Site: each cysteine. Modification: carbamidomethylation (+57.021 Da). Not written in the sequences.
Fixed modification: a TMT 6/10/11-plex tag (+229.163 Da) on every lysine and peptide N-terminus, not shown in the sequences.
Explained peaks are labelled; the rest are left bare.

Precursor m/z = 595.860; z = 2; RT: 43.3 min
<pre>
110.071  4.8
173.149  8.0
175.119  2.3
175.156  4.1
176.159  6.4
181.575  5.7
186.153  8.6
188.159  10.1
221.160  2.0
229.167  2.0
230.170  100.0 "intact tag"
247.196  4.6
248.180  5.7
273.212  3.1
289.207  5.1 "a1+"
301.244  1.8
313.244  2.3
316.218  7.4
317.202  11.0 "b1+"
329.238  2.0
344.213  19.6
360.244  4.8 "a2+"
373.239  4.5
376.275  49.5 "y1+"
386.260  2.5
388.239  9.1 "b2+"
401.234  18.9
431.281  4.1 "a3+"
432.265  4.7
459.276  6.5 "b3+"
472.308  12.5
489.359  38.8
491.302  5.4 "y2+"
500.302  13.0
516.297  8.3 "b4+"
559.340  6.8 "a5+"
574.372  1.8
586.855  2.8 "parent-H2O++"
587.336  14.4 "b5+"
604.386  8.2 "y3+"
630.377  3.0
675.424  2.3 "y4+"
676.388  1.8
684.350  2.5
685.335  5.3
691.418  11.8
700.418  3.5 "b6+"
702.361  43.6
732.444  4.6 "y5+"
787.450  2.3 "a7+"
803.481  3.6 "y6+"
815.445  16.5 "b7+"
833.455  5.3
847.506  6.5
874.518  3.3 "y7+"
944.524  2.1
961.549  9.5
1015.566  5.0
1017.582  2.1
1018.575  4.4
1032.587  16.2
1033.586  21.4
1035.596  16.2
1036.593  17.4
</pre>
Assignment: SAAGALDK
ID confidence: almost certain, 98%
Formula: C46[13C]8H93N11[15N]2O16 | Intensity explained: 42% | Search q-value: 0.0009 | Precursor neutral mass: 1189.705 Da | Order not shown by the fragments: none
Probably co-isolated: NGVSDIK (2+, m/z 595.86): 401.234 [b2+], 489.359 [y2+], 500.302 [b3+], 691.418 [y4+], 702.361 [b5+], 847.506 [y6+]

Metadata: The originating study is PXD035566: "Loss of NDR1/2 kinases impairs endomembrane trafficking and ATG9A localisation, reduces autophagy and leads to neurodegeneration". Sampled organism(s): Mus musculus. Sample conditions: strain: C57BL/6J background; material: hippocampus; time: postnatal day 20; extract: total proteome (phospho-enrichment flow-through), high-pH reversed-phase fraction; tmt mix: 5 control and 5 Ndr1/2 double knockout hippocampi; fraction: high-pH fraction 4. Proteolysis: trypsin. MS2 spectra: HCD, acquired on Orbitrap Eclipse.